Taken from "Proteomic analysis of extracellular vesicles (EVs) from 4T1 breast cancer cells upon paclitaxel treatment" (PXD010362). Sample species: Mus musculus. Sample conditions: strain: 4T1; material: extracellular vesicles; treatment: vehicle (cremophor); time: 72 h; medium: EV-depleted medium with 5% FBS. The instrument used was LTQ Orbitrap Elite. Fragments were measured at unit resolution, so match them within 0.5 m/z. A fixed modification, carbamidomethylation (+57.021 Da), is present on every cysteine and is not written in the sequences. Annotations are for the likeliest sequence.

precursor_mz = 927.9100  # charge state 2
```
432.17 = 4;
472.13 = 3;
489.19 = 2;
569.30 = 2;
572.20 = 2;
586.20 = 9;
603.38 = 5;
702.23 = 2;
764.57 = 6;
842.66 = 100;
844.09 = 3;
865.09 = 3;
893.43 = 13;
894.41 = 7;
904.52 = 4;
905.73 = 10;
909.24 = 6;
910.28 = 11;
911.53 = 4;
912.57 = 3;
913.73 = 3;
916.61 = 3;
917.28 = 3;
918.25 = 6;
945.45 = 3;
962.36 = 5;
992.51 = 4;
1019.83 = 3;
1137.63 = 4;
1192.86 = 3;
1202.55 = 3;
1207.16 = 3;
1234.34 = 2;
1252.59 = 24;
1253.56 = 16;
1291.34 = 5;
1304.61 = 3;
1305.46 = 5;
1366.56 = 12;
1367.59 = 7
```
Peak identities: none
ID: unassigned
Measured neutral mass: 1853.805 Da